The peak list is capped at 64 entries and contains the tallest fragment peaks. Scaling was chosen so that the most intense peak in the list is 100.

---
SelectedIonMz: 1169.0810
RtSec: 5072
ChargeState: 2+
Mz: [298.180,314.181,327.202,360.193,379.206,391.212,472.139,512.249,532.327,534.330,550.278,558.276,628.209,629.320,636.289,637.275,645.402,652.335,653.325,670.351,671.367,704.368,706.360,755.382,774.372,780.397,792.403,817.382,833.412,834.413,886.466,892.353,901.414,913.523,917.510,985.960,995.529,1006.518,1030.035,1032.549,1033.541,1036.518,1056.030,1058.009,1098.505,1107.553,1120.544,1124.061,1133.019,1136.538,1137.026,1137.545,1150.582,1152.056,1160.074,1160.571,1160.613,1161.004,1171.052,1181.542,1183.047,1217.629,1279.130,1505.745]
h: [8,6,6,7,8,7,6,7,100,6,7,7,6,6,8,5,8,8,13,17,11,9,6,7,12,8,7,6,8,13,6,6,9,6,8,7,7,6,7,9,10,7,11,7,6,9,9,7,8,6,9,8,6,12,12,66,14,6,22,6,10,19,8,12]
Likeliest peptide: LNSQNLYC(+71.04)INADGSQLPLFR, probability 90%
Mods: propionamide on C8
Molecular formula: C102H161N29O32S
Mass error: -4.6 ppm
Source protein: NT-3 growth factor receptor (NTRK3, Q16288)
Protein positions: 182-201
Protein's organism: Homo sapiens
Precursor neutral mass: 2336.147 Da
Ion assignments: 532.327 y4; 645.402 y5; 652.335 b6-H2O; 653.325 b6-NH3; 670.351 b6; 833.412 b7; 834.413 y14^2+; 917.510 y8; 1032.549 y9; 1120.544 b9; 1160.074 precursor-H2O^2+; 1160.571 precursor-NH3^2+; 1217.629 y11

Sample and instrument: Derived from Homo sapiens. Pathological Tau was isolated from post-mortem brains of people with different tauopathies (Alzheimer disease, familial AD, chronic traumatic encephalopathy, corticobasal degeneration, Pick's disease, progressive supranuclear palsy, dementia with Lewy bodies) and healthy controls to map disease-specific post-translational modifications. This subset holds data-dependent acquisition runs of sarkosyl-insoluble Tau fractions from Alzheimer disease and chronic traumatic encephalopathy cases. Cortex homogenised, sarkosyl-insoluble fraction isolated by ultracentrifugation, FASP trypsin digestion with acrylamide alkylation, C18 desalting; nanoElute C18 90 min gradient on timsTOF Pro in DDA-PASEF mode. Experimental condition: material: cerebral cortex; clinical group: chronic traumatic encephalopathy; extract: sarkosyl-insoluble fraction. Proteins were subjected to digestion with trypsin. Run on timsTOF Pro.